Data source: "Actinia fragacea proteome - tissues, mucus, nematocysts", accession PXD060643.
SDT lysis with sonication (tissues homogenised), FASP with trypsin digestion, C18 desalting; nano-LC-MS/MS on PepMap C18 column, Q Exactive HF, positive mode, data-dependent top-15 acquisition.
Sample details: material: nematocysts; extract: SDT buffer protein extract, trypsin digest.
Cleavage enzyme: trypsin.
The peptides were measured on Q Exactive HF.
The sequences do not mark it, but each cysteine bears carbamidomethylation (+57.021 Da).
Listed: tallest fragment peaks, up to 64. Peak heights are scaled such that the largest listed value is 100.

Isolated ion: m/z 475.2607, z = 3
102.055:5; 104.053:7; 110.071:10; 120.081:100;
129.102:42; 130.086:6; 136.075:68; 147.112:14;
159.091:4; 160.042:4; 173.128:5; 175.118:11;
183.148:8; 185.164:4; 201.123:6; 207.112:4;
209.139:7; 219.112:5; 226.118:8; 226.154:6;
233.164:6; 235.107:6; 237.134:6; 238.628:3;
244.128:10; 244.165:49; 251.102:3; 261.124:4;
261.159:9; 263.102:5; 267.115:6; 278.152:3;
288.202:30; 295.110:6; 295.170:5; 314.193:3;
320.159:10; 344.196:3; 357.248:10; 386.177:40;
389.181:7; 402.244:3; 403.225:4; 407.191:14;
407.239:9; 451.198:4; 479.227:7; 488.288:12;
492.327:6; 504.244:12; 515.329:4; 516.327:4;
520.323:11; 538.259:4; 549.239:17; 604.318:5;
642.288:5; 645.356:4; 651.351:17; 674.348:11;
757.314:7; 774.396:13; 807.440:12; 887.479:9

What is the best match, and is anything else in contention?
DKYPIGVYMLPK
Confidence in the match: 99%

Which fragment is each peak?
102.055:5 [none]; 104.053:7 [Imm-M]; 110.071:10 [none]; 120.081:100 [none];
129.102:42 [y1-H2O]; 130.086:6 [y1-NH3]; 136.075:68 [Imm-Y]; 147.112:14 [y1];
159.091:4 [none]; 160.042:4 [none]; 173.128:5 [none]; 175.118:11 [none];
183.148:8 [none]; 185.164:4 [none]; 201.123:6 [none]; 207.112:4 [none];
209.139:7 [none]; 219.112:5 [none]; 226.118:8 [b2-H2O]; 226.154:6 [y2-H2O];
233.164:6 [none]; 235.107:6 [none]; 237.134:6 [none]; 238.628:3 [none];
244.128:10 [b2]; 244.165:49 [y2]; 251.102:3 [none]; 261.124:4 [none];
261.159:9 [none]; 263.102:5 [none]; 267.115:6 [none]; 278.152:3 [none];
288.202:30 [none]; 295.110:6 [none]; 295.170:5 [none]; 314.193:3 [none];
320.159:10 [GVY internal]; 344.196:3 [none]; 357.248:10 [y3]; 386.177:40 [none];
389.181:7 [b3-H2O]; 402.244:3 [none]; 403.225:4 [none]; 407.191:14 [b3];
407.239:9 [none]; 451.198:4 [GVYM internal]; 479.227:7 [none]; 488.288:12 [y4];
492.327:6 [none]; 504.244:12 [b4]; 515.329:4 [none]; 516.327:4 [none];
520.323:11 [none]; 538.259:4 [none]; 549.239:17 [none]; 604.318:5 [none];
642.288:5 [none]; 645.356:4 [none]; 651.351:17 [y5]; 674.348:11 [b6];
757.314:7 [none]; 774.396:13 [none]; 807.440:12 [y7]; 887.479:9 [none]

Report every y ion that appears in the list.
y1, y2, y3, y4, y5 and y7.

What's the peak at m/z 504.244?
m/z 504.244 is labelled b4, which refers to the first 4 residues (DKYP), charge 1+.

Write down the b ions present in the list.
b2, b3, b4 and b6.